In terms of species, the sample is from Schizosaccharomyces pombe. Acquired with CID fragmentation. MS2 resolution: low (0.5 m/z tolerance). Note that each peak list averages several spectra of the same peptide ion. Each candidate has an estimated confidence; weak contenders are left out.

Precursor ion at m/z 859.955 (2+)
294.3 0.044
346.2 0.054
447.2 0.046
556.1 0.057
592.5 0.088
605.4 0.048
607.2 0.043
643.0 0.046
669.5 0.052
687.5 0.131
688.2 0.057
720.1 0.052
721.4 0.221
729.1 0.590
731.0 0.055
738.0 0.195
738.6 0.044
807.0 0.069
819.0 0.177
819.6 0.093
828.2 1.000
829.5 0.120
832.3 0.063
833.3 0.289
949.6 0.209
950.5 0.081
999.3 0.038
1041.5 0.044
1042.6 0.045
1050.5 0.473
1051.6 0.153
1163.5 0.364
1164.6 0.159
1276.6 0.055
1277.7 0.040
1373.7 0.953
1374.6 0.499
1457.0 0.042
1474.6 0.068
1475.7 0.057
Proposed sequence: M[Oxidation]PTPILTVEEFNALK
Certainty: high, 99%
Chemical formula: C78H127N17O24S; Matched intensity: 70%; From protein: Glutamate synthase [NADH] (glt1, Q9C102); Taxon: Schizosaccharomyces pombe; Order not shown by the fragments: M1-P2, V8-E9, F11-K15
What each peak is:
y12 1373.7
y13-H2O++ 729.1
y12 13C 1374.6
y9 1050.5
y10 1163.5
y7-NH3 833.3
y6 721.4
y8 949.6
y13++ 738.0
y10 13C 1164.6
y9 13C 1051.6
y12++ 687.5
y5 592.5
y8 13C 950.5
y13 1474.6
y7-H2O 832.3
y13 13C 1475.7
b5 556.1
y11 1276.6
b3 346.2
b6 669.5
y11 13C 1277.7